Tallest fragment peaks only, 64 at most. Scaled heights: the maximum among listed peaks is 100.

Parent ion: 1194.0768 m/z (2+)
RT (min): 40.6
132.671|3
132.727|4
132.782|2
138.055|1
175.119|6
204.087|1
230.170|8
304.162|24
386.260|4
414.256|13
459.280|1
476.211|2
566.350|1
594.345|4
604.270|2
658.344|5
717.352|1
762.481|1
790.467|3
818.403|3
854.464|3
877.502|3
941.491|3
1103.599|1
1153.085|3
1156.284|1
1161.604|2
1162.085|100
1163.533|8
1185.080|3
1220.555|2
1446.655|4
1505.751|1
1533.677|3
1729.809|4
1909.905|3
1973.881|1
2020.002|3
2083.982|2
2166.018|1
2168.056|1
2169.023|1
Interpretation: (+229.16)-PSPM(+15.99)PVSPEC(+57.02)LETLQGDER
Estimated confidence: 70%
Alternatives: (+229.16)-PSP(+15.99)MPVSPEC(+57.02)LETLQGDER (confidence 25%)
Fragment matches (top candidate):
132.671|3 "none"
132.727|4 "none"
132.782|2 "none"
138.055|1 "none"
175.119|6 "y1"
204.087|1 "none"
230.170|8 "tag ion"
304.162|24 "y2"
386.260|4 "a2"
414.256|13 "b2"
459.280|1 "none"
476.211|2 "y4"
566.350|1 "none"
594.345|4 "b4-CH4SO"
604.270|2 "y5"
658.344|5 "b4"
717.352|1 "y6"
762.481|1 "none"
790.467|3 "b6-CH4SO"
818.403|3 "y7"
854.464|3 "b6"
877.502|3 "b7-CH4SO"
941.491|3 "b7"
1103.599|1 "b9-CH4SO"
1153.085|3 "none"
1156.284|1 "none"
1161.604|2 "none"
1162.085|100 "precursor-CH4SO++"
1163.533|8 "none"
1185.080|3 "precursor-H2O++"
1220.555|2 "y10"
1446.655|4 "y12"
1505.751|1 "b12-CH4SO"
1533.677|3 "y13"
1729.809|4 "y15"
1909.905|3 "y17-CH4SO"
1973.881|1 "y17"
2020.002|3 "b17-CH4SO"
2083.982|2 "b17"
2166.018|1 "none"
2168.056|1 "none"
2169.023|1 "none"

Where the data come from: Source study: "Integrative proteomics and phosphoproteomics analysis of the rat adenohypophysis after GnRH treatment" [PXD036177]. Organism of origin: Rattus norvegicus. Recorded for this sample: material: adenohypophysis; multiplexed conditions: negative control and GnRH (gonadorelin) treated. The protease here was trypsin. The fragmentation method was HCD, and the measurements were made on Q Exactive HF.